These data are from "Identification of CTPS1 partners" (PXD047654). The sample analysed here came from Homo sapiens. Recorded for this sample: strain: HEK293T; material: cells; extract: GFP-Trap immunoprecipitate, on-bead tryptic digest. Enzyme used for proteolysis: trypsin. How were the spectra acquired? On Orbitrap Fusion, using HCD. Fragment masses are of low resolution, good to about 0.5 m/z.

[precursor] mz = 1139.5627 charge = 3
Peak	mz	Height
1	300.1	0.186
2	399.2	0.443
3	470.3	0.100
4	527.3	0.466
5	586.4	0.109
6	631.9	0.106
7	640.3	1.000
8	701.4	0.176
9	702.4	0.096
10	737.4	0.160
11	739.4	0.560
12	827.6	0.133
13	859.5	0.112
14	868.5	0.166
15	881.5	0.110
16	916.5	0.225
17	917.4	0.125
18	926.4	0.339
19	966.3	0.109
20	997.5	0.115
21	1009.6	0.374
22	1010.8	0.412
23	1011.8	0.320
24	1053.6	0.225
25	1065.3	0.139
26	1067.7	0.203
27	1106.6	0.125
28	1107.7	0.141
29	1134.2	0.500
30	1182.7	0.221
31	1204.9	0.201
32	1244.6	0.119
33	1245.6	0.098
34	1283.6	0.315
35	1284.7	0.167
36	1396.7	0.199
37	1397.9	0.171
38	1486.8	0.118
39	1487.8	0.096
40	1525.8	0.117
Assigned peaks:
881.5,y7+
1053.6,y9+
527.3,y9++
1283.6,y11+
1396.7,y12+
1525.8,y13+
827.6,y14++
966.3,y16++
1107.7,y19++
1204.9,y21++
926.4,y24+++
1065.3,y28+++
1009.6,b9+
1106.6,b10+
1486.8,b14+
1010.8,b18++
1067.7,b19++
868.5,a8+
1182.7,y10+ or b21++
1284.7,y11+ 13C
1397.9,y12+ 13C
1487.8,b14+ 13C
Ranked matches:
  (pyro)-QIPFGDVRLPPPADYNKEITEGDEVEVYSR	90%
Monoisotopic mass: 3415.6572 Da; Mass error: +2.6 ppm; Species: Homo sapiens; Neutral mass: 3415.666 Da